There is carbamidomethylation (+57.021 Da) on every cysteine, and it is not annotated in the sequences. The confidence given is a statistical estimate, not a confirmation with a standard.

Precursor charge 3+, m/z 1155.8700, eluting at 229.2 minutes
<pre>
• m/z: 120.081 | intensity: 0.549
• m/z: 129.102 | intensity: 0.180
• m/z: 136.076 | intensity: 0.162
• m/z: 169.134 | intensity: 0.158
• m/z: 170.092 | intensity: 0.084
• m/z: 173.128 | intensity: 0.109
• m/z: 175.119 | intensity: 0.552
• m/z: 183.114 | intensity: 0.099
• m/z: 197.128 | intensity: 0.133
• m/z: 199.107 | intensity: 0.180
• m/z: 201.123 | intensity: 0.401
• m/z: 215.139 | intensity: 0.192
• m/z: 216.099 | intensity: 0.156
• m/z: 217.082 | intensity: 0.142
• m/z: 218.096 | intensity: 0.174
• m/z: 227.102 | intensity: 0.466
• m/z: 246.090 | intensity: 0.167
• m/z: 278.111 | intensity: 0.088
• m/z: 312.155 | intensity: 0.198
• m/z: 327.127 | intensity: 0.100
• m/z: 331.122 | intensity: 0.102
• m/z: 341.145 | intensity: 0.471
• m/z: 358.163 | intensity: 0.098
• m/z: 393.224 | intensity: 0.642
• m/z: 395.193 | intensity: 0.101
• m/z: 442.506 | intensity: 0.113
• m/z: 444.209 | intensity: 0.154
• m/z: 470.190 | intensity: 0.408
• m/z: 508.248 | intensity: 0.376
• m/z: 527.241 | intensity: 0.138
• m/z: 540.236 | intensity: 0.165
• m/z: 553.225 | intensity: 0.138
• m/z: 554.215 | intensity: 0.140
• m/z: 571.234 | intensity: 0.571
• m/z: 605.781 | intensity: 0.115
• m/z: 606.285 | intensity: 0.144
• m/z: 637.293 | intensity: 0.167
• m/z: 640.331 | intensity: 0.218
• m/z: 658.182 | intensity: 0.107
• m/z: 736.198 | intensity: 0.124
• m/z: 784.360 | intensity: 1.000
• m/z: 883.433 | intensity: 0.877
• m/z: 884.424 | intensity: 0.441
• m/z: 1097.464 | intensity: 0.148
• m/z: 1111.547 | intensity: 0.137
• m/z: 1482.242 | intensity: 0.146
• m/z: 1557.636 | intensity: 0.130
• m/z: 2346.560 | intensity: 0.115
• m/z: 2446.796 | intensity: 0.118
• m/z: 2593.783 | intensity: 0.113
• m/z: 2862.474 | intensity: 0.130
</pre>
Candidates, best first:
1. EVPENETPVDTNLIELDTNDDDIVFEDFAR selected as M+1	tentative
Precursor neutral mass: 3464.588 Da (M+1 peak)
Peak annotations:
<pre>
• m/z: 120.081 | intensity: 0.549 | ion: immonium F
• m/z: 129.102 | intensity: 0.180 | ion: n/a
• m/z: 136.076 | intensity: 0.162 | ion: n/a
• m/z: 169.134 | intensity: 0.158 | ion: n/a
• m/z: 170.092 | intensity: 0.084 | ion: n/a
• m/z: 173.128 | intensity: 0.109 | ion: n/a
• m/z: 175.119 | intensity: 0.552 | ion: y1
• m/z: 183.114 | intensity: 0.099 | ion: n/a
• m/z: 197.128 | intensity: 0.133 | ion: n/a
• m/z: 199.107 | intensity: 0.180 | ion: n/a
• m/z: 201.123 | intensity: 0.401 | ion: a2
• m/z: 215.139 | intensity: 0.192 | ion: n/a
• m/z: 216.099 | intensity: 0.156 | ion: n/a
• m/z: 217.082 | intensity: 0.142 | ion: n/a
• m/z: 218.096 | intensity: 0.174 | ion: n/a
• m/z: 227.102 | intensity: 0.466 | ion: n/a
• m/z: 246.090 | intensity: 0.167 | ion: n/a
• m/z: 278.111 | intensity: 0.088 | ion: n/a
• m/z: 312.155 | intensity: 0.198 | ion: int PVD
• m/z: 327.127 | intensity: 0.100 | ion: n/a
• m/z: 331.122 | intensity: 0.102 | ion: n/a
• m/z: 341.145 | intensity: 0.471 | ion: int PEN
• m/z: 358.163 | intensity: 0.098 | ion: int ELD
• m/z: 393.224 | intensity: 0.642 | ion: y3
• m/z: 395.193 | intensity: 0.101 | ion: n/a
• m/z: 442.506 | intensity: 0.113 | ion: n/a
• m/z: 444.209 | intensity: 0.154 | ion: int DTNL
• m/z: 470.190 | intensity: 0.408 | ion: int PENE
• m/z: 508.248 | intensity: 0.376 | ion: y4
• m/z: 527.241 | intensity: 0.138 | ion: n/a
• m/z: 540.236 | intensity: 0.165 | ion: n/a
• m/z: 553.225 | intensity: 0.138 | ion: n/a
• m/z: 554.215 | intensity: 0.140 | ion: n/a
• m/z: 571.234 | intensity: 0.571 | ion: int PENET
• m/z: 605.781 | intensity: 0.115 | ion: n/a
• m/z: 606.285 | intensity: 0.144 | ion: n/a
• m/z: 637.293 | intensity: 0.167 | ion: y5
• m/z: 640.331 | intensity: 0.218 | ion: int PVDTNL
• m/z: 658.182 | intensity: 0.107 | ion: n/a
• m/z: 736.198 | intensity: 0.124 | ion: n/a
• m/z: 784.360 | intensity: 1.000 | ion: y6
• m/z: 883.433 | intensity: 0.877 | ion: y7
• m/z: 884.424 | intensity: 0.441 | ion: n/a
• m/z: 1097.464 | intensity: 0.148 | ion: n/a
• m/z: 1111.547 | intensity: 0.137 | ion: y9
• m/z: 1482.242 | intensity: 0.146 | ion: n/a
• m/z: 1557.636 | intensity: 0.130 | ion: n/a
• m/z: 2346.560 | intensity: 0.115 | ion: n/a
• m/z: 2446.796 | intensity: 0.118 | ion: n/a
• m/z: 2593.783 | intensity: 0.113 | ion: n/a
• m/z: 2862.474 | intensity: 0.130 | ion: n/a
</pre>

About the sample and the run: The specimen is from Homo sapiens. Conditions of this sample: material: peripheral blood mononuclear cells; treatment: untreated control; extract: cytoplasmic proteins; method: LC-MS/MS, Q Exactive. Enzyme: trypsin. Fragmentation: HCD.